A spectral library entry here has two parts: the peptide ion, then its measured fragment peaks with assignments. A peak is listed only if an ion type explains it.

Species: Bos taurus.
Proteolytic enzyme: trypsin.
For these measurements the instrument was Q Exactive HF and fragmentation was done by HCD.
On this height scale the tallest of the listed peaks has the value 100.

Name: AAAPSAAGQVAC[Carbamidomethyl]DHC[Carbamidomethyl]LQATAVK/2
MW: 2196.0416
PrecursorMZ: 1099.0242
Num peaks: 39
143.080 7 b2
147.112 11 y1
214.118 12 b3
238.119 13 APS-H2O internal
246.181 8 y2
256.127 16 APS internal
317.213 17 y3
380.187 9 b5-H2O
398.200 11 b5
418.260 18 y4
451.223 16 b6-H2O
469.242 26 b6
489.296 17 y5
512.244 10 PSAAGQ internal
522.263 9 b7-H2O
540.266 17 b7
617.357 8 y6
725.351 10 b9
824.424 9 b10
829.386 17 y15++
864.905 9 y16++
865.400 13 y16++ M+1
900.417 16 y17++
983.446 8 y19-H2O++
983.953 17 y19-NH3++
992.469 100 y19++
1027.528 23 y9
1027.976 30 y20++
1142.539 15 y10
1302.591 27 y11
1307.568 7 b14
1373.628 64 y12
1467.573 7 b15
1472.688 30 y13
1583.706 7 y14-NH3
1657.780 37 y15
1708.732 7 b17
1728.818 26 y16
1886.837 8 y18
Conf.: very strong, 99%

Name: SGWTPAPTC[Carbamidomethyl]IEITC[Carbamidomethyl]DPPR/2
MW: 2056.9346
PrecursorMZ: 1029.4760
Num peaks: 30
141.101 5 PA-CO internal
159.092 28 Imm-W
169.096 8 PA internal
171.111 4 TP-CO internal
175.119 36 y1
199.108 7 TP internal
270.145 4 TPA internal
331.140 23 b3
369.224 100 y3
404.189 3 a4
414.174 4 b4-H2O
432.187 14 b4
582.263 4 b6-H2O
600.274 4 b6
601.267 8 PTC[Carbamidomethyl]IE internal
714.347 6 PTC[Carbamidomethyl]IEI internal
729.839 27 y12++
745.327 16 y6
765.359 4 y13++
798.379 6 b8
813.883 11 y14++
858.416 12 y7
864.406 8 y15++
987.449 22 y8
1100.530 12 y9
1260.573 12 y10
1361.624 6 y11
1458.675 55 y12
1529.695 10 y13
1626.761 58 y14
Conf.: very strong, 99%

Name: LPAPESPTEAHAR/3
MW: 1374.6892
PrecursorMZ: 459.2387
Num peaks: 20
110.071 47 Imm-H
175.119 100 y1
183.150 33 a2
211.143 39 b2
246.155 13 y2
314.136 34 PES internal
361.219 81 b4-H2O
365.511 32 y10+++
391.200 15 y7++
434.715 28 y8++
454.251 41 y4
490.262 87 b5-H2O
538.756 14 y10-H2O++
547.764 54 y10++
583.292 42 y5
684.334 29 y6
781.391 88 y7
868.420 60 y8
997.465 39 y9
1094.519 13 y10
Conf.: very strong, 99%